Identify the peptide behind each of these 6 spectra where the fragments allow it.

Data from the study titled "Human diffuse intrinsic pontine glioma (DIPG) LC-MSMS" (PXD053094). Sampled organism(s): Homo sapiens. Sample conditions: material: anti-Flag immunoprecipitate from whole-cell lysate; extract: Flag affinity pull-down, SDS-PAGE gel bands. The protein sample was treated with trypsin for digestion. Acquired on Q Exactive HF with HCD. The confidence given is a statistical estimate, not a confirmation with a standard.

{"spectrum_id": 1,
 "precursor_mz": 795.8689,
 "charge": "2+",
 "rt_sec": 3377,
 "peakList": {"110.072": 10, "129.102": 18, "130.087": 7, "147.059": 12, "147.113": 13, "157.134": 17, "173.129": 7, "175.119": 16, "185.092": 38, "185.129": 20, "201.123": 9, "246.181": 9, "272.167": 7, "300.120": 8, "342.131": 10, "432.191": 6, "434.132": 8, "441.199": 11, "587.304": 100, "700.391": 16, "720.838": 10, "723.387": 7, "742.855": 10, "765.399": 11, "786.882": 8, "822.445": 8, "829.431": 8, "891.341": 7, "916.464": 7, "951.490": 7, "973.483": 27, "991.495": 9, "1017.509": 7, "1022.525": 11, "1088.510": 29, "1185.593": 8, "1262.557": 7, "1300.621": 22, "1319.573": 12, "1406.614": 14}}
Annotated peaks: 147.11 is y1 +K; 246.18 is y2 +V; 587.30 is y5 +PDE; 700.39 is y6 +I; 829.43 is y7 +E; 916.46 is y8 +S; 973.48 is y9 +G; 1088.51 is y10 +D; 1262.56 is y11 +C(pam); 1319.57 is y12 +G; 1406.61 is y13 +S; 185.13 is b2 +LA; 129.10 is y1-H2O; 130.09 is y1-NH3; 157.13 is a2; 342.13 is internal PDE; 434.13 is internal SGC(pam)D; 441.20 is internal PDEV
Putative IDs:
1) LASGC(pam)DGSEIPDEVK - 75%
Observed mass: 1589.723 Da

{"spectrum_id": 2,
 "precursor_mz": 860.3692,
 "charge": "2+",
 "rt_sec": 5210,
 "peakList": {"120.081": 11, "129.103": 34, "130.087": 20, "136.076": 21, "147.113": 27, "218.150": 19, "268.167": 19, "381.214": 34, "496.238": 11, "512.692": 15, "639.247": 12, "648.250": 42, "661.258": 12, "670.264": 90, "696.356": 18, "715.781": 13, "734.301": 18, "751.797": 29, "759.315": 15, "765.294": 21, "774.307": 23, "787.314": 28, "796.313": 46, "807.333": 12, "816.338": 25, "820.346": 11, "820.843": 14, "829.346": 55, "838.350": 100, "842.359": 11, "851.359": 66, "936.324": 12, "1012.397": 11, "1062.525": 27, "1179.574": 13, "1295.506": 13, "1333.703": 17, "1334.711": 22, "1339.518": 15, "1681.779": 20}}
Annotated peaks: 147.11 is y1 +K; 218.15 is y2 +A; 381.21 is y3 +Y; 496.24 is y4 +D; 696.36 is y6 +SL; 1012.40 is y8 +YD(ca); 759.32 is y13++; 1339.52 is b12; 129.10 is y1-H2O; 130.09 is y1-NH3; 851.36 is precursor-H2O++; 120.08 is immonium F; 136.08 is immonium Y
Putative IDs:
1) TTGFGMIYDSLDYAK with a calcium ion in place of two protons (+37.947 Da); the site is not settled - 90%
Observed mass: 1718.724 Da

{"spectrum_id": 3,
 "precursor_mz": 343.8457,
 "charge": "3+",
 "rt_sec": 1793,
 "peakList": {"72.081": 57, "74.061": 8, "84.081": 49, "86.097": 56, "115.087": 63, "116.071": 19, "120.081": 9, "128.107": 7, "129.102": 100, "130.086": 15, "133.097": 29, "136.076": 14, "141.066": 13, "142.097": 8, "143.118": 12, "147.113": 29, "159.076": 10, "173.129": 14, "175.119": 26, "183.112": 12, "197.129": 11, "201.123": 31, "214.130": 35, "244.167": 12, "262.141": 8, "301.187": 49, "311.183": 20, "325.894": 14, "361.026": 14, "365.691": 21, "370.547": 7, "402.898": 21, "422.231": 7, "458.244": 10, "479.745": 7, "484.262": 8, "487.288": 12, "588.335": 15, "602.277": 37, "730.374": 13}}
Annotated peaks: 147.11 is y1 +K; 74.06 is y1++; 262.14 is y2 +D; 602.28 is y5 +GPE(cam); 730.37 is y6 +K; 365.69 is y6++; 422.23 is y7++ +I; 479.75 is y8++ +D; 129.10 is y1-H2O; 130.09 is y1-NH3; 159.08 is a2; 84.08 is immonium K-NH3; 86.10 is immonium L/I
Putative IDs:
1) ADIKGPE(cam)DK - 70%
Observed mass: 1028.515 Da

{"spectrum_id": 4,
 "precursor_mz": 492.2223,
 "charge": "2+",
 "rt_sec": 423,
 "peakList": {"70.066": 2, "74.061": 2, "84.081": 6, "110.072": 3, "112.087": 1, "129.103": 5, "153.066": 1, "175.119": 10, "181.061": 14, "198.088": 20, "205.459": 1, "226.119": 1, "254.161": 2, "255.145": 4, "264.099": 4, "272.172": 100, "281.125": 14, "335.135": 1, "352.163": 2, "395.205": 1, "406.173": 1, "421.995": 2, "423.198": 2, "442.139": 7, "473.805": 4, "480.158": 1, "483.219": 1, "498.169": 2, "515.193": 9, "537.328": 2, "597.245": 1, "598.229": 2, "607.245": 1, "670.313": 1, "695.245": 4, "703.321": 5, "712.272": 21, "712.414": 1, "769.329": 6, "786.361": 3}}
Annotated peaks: 175.12 is y1 +R; 272.17 is y2 +P; 703.32 is y6; 281.13 is b2 +HE(me); 352.16 is b3 +A; 597.25 is b5 +NM; 712.27 is b6 +D; 254.16 is y2-H2O; 255.15 is y2-NH3; 695.25 is b6-NH3; 483.22 is precursor-H2O++; 70.07 is immonium P; 110.07 is immonium H; 112.09 is immonium R-NH3
Putative IDs:
1) HE(me)ANMDPR - 90%
Calculated mass: 982.4291 Da | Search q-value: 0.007 | Observed mass: 982.430 Da

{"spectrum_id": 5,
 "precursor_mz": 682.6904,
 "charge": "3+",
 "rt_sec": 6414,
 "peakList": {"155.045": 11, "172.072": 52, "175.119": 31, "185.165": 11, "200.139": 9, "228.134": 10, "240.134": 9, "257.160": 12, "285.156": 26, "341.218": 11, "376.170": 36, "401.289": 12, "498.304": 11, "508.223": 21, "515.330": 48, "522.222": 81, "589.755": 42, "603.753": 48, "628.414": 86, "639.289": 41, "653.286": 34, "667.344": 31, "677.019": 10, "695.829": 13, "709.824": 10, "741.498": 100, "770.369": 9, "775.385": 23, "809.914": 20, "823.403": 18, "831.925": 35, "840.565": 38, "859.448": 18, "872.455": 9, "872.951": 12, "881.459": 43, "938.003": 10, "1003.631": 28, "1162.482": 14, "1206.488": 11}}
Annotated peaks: 175.12 is y1 +R; 401.29 is y3 +IL; 515.33 is y4 +N; 628.41 is y5 +L; 741.50 is y6 +I; 840.57 is y7 +V; 1003.63 is y8 +Y; 775.39 is y12++; 831.93 is y13++ +L; 881.46 is y14++ +V; 938.00 is y15++ +I; 172.07 is b2 +GN; 285.16 is b3 +I; 498.30 is y4-NH3; 872.46 is y14-H2O++; 872.95 is y14-NH3++; 155.05 is b2-NH3; 257.16 is a3; 677.02 is precursor-NH3+++; 200.14 is internal NI-CO; 228.13 is internal NI; 341.22 is internal ILN
Putative IDs:
1) GNIVLTDYEYVILNILR, carrying a calcium ion in place of two protons (+37.947 Da) at an undetermined site - 90%
Observed mass: 2045.049 Da

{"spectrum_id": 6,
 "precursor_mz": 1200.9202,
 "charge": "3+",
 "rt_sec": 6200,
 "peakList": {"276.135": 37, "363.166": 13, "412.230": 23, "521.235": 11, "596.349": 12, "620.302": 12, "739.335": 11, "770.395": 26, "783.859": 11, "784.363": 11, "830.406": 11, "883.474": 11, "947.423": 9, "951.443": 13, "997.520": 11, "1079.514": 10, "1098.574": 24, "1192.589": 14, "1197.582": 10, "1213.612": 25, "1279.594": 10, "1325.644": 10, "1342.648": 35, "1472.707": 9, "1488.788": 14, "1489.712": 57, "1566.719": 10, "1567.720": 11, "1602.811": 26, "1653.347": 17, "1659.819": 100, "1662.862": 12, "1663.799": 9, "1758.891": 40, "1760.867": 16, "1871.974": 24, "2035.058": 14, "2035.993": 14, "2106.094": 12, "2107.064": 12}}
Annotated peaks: 2035.99 is y18; 276.14 is b2 +FQ; 363.17 is b3 +S; 521.24 is b5 +SA; 620.30 is b6 +V; 951.44 is b9 +M(ox)AL; 1079.51 is b10 +Q; 1279.59 is b12 +EA; 1566.72 is b28++
Putative IDs:
1) FQSSAVM(ox)ALQEAREAYLVGLFEDTN(deam)LC(cam)AIHAK selected as M+1 - 60%
2) FQSSAVM(ox)ALQEAREAYLVGLFEDTNLC(cam)AIHAK selected as M+2 - 30%
Deamidation and a 13C precursor both add about 1 Da.
Observed mass: 3599.739 Da (M+1 peak)